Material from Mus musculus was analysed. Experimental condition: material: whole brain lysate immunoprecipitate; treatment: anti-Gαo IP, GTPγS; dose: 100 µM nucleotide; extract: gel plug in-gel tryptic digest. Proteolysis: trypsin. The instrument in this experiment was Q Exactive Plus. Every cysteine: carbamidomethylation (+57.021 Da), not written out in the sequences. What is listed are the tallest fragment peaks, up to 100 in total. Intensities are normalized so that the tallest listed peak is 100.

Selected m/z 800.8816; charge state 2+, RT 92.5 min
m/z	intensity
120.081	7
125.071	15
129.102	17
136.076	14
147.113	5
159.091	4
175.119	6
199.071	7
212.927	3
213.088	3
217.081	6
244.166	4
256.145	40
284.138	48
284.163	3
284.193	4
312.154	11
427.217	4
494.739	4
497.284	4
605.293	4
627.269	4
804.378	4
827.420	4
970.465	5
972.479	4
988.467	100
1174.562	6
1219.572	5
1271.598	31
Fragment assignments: 147.113 (y1), 605.293 (y5), 804.378 (y7), 988.467 (y9), 494.739 (y9^2), 1174.562 (y10), 1271.598 (y11), 217.081 (b2), 427.217 (b4), 129.102 (y1-H2O), 970.465 (y9-H2O), 199.071 (b2-H2O), 312.154 (b3-H2O), 256.145 (internal PW-CO), 284.138 (internal PW), 627.269 (internal PSAQQD), 159.091 (immonium W)
Potential peptides:
1. DTLPWPSAQQDQSK, 99%
Mods: none; Precursor mass error: -2.7 ppm; Protein's organism: Mus musculus